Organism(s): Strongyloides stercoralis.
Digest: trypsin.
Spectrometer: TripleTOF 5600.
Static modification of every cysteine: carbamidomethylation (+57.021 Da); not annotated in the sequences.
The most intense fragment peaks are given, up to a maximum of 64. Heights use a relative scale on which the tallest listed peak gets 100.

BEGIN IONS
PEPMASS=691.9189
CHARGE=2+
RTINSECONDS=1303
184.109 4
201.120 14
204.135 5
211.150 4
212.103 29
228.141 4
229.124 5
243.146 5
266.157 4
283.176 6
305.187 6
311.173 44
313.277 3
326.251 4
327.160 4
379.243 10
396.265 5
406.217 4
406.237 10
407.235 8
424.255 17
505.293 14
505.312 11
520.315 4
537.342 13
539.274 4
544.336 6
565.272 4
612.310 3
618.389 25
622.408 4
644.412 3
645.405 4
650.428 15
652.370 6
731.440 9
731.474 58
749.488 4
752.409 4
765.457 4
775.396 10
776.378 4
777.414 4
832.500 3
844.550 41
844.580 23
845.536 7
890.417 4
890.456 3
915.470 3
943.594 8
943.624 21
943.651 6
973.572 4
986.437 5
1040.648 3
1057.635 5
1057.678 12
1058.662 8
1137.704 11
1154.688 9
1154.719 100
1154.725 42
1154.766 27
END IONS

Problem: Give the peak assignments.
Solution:
* 184.11 = internal PN-CO
* 201.12 = a2
* 204.14 = y2
* 212.10 = internal PN
* 305.19 = y3
* 311.17 = internal PNV
* 406.24 = y4
* 424.26 = internal IPNV
* 505.29 = y5
* 537.34 = internal PNVIL
* 539.27 = b5
* 618.39 = y6
* 650.43 = internal PNVILL
* 652.37 = b6
* 731.47 = y7
* 765.46 = b7
* 844.55 = y8
* 943.62 = y9
* 1040.65 = y10-NH3
* 1057.68 = y10
* 1137.70 = y11-NH3
* 1154.72 = y11

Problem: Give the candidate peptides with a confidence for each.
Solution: DIPNVILLVTTGK (confidence 99%)

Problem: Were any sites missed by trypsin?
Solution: There are none.

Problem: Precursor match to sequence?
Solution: The m/z calculates to 691.9163, so the error is +3.7 ppm.

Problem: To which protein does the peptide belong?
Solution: Uncharacterized protein (A0AAF5I0P7), residues 6843 to 6855 (shared; other genes: 2).